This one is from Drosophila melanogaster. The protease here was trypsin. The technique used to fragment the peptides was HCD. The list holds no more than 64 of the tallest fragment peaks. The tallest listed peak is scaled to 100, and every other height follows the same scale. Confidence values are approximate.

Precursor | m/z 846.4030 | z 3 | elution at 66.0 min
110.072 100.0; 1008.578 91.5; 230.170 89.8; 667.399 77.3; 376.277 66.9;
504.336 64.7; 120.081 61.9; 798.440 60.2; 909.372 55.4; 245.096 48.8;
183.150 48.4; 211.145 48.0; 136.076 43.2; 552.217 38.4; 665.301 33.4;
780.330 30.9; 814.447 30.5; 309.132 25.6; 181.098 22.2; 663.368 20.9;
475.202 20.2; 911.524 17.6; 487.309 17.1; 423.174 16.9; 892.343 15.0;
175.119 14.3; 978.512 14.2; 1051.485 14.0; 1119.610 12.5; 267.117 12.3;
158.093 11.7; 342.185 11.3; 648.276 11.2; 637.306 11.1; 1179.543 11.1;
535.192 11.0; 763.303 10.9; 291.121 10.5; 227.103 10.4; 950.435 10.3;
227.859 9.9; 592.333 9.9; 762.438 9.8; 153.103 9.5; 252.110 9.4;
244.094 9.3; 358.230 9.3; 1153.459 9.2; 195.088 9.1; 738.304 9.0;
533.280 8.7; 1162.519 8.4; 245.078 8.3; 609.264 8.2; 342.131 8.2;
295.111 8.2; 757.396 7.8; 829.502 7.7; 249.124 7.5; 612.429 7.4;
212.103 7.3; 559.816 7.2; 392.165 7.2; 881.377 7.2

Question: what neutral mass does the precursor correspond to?
Result 2536.187 Da; calc: (m/z − 1.00728) × 3.

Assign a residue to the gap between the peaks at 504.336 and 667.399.
Taking the difference yields 163.063, in agreement with tyrosine (Y), residue mass 163.063.

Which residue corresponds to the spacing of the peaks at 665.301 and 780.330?
Between the peaks lies a gap of 115.029, matching aspartate (D), for which the residue mass is 115.027.

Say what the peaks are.
110.072: Imm-H, 120.081: Imm-F, 136.076: Imm-Y, 183.150: PL-CO internal, 195.088: GH internal, 211.145: PL internal, 227.103: EP internal, 230.170: whole tag, 244.094: NE internal, 245.078: DE internal, 245.096: PM[+15.9949] internal, 249.124: FT internal, 252.110: HN internal, 267.117: M[+15.9949]F-CO internal, 291.121: b3-H2O, 295.111: M[+15.9949]F internal, 309.132: b3, 342.131: DEP internal, 342.185: PLM internal, 376.277: y1, 392.165: PM[+15.9949]F internal, 423.174: b4, 487.309: y2-NH3, 504.336: y2, 535.192: b5-NH3, 552.217: b5, 637.306: a6, 648.276: b6-NH3, 665.301: b6, 667.399: y3, 757.396: y10-H2O(2+), 763.303: b7-NH3, 780.330: b7, 798.440: y4, 881.377: a8, 892.343: b8-NH3, 909.372: b8, 911.524: y5, 1008.578: y6, 1119.610: y7-NH3, 1153.459: b10

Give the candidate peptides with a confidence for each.
NGHNEIDEPM[+15.9949]FTQPLMYQK[+229.1629] (confidence 90%) or NGHNEIDEP[+15.9949]MFTQPLMYQK[+229.1629] (confidence 10%)

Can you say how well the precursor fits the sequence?
The m/z should be 846.4049 in theory, so the error is -2.3 ppm.

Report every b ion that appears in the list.
b3, b4, b5, b6, b7, b8 and b10.

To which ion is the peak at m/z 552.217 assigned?
The m/z 552.217 peak is b5, meaning the first 5 residues (NGHNE), charge 1+.